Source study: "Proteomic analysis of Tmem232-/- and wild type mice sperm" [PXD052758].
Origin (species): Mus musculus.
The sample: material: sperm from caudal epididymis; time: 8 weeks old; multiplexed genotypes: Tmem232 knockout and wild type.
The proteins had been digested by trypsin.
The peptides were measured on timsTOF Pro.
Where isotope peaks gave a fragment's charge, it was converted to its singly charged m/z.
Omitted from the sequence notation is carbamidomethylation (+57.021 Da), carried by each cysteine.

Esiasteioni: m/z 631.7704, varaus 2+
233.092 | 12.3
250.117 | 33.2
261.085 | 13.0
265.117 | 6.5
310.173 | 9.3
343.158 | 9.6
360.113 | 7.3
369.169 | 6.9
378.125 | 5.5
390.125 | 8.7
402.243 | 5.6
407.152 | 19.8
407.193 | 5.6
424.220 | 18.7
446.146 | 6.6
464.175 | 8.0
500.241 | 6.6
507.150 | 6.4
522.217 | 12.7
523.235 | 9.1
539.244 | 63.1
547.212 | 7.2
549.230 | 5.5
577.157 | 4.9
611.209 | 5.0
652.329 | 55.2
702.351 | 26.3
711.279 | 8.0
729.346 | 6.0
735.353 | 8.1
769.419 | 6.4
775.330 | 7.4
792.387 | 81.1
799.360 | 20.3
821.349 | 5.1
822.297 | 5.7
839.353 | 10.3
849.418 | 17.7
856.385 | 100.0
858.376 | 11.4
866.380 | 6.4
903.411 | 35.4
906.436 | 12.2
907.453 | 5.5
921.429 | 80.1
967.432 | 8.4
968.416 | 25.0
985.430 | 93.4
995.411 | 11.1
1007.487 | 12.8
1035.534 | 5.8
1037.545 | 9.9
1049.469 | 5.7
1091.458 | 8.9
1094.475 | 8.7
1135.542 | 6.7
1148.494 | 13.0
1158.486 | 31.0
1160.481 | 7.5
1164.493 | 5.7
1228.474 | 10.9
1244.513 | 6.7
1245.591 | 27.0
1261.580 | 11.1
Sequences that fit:
1) NYEGM[Oxidation]IDNYK 99%
Modified residues: oxidation on M5 | Formula: C54H79N13O20S | Share of listed intensity explained: 63% | Cleavages seen: 8 of 9 | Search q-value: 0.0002 | Taxon: Mus musculus | Observed mass: 1261.526 Da
Peak labels: a2 = 250.117, b2-NH3 = 261.085, y2 = 310.173, int(IDN) = 343.158, b3-NH3 = 390.125, b3 = 407.152, y3-NH3 = 407.193, y3 = 424.220, b4 = 464.175, y4-NH3 = 522.217, y4 = 539.244, b5-CH4SO = 547.212, b5 = 611.209, y5 = 652.329, y7-CH4SO = 792.387, y6 = 799.360, b7-NH3 = 822.297, y7-NH3 = 839.353, y7 = 856.385, y8-CH4SO = 921.429, y8-H2O = 967.432, y8-NH3 = 968.416, y8 = 985.430, y9 = 1148.494